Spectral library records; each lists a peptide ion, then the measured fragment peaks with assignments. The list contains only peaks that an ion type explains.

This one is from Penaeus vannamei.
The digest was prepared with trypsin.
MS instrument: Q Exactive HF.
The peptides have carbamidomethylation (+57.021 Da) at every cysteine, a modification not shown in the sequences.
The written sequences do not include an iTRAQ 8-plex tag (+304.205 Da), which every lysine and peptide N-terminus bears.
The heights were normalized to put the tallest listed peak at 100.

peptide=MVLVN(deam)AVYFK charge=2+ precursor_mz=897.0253
136.075 10 imm(Y)
286.140 6 int VN(deam)A
408.252 17 a1
436.247 100 b1
451.312 40 y1
507.318 14 a2
535.315 69 b2
598.382 21 y2
620.403 9 a3
648.400 58 b3
719.469 5 a4
747.467 36 b4
761.446 22 y3
860.510 9 y4
862.495 29 b5
931.545 29 y5
933.539 15 b6
1032.599 13 b7
1046.573 22 y6
1145.636 10 y7
1195.645 5 b8
1258.725 5 y8
Est. probability: 99%